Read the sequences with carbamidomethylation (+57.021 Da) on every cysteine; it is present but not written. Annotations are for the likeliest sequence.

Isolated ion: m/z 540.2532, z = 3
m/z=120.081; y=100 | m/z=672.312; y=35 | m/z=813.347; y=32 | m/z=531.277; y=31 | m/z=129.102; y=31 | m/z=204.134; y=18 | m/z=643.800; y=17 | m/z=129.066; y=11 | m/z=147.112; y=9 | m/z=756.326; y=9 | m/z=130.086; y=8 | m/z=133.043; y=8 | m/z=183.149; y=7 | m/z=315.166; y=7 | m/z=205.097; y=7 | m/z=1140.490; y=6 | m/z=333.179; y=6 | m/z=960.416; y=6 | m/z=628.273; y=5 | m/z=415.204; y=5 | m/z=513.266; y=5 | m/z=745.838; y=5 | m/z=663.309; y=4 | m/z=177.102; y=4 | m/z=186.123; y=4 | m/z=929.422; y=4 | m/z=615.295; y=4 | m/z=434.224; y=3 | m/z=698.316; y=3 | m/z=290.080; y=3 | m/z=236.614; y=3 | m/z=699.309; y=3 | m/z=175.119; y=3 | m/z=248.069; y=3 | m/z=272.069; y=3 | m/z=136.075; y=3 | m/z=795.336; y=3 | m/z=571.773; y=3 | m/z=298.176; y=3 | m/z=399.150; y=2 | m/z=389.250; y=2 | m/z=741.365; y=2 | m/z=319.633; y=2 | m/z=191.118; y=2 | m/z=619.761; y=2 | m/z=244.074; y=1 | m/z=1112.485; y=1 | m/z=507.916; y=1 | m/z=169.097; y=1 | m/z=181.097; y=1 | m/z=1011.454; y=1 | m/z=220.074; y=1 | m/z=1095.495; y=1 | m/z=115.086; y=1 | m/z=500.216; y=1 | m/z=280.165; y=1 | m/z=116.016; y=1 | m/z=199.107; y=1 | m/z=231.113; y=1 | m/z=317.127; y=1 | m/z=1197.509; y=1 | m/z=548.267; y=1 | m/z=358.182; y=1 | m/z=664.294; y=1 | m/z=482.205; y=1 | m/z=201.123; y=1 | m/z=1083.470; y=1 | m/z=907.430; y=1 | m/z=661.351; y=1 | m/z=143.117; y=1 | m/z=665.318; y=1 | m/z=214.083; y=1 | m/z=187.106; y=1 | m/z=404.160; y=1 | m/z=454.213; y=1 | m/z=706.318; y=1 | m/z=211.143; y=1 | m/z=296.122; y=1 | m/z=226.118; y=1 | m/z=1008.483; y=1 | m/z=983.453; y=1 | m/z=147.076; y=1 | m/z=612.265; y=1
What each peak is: imm F 120.08 | b_2 129.07 | y_1-H2O 129.10 | y_1-NH3 130.09 | y_1 147.11 | int(FG-CO) 177.10 | int(PT-H2O) 181.10 | y_2-H2O 186.12 | y_2-NH3 187.11 | int(PT) 199.11 | y_2 204.13 | int(FG) 205.10 | y_3-H2O 315.17 | y_3 333.18 | int(GSGR) 358.18 | int(PGED) 399.15 | y_4 434.22 | y_5-H2O 513.27 | y_5 531.28 | y_11++ 571.77 | y_12++ 615.30 | y_14-H2O++ 663.31 | y_14++ 672.31 | b_15-H2O++ 699.31 | y_15++ 745.84 | y_9 929.42
Top hit: GAFGGSGRPGEDPTEGK (confidence 0.99)
Modifications: none; Elemental formula: C67H103N21O26; Monoisotopic mass: 1617.7383 Da; Precursor error: -0.3 ppm; Backbone bonds with an ion: 10 of 16; Protein: Uncharacterized protein (PANT1444_LOCUS3807, A0A7S0HD95); Location: 53-69; Taxon: Phaeocystis antarctica; Stretches of unproven order: G1-A2, G7-R8, P9-D12

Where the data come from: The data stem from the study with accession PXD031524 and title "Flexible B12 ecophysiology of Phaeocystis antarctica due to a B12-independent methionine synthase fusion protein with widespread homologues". The origin of the sample is Phaeocystis antarctica. The proteins were cleaved with trypsin. The spectra were recorded on Q Exactive.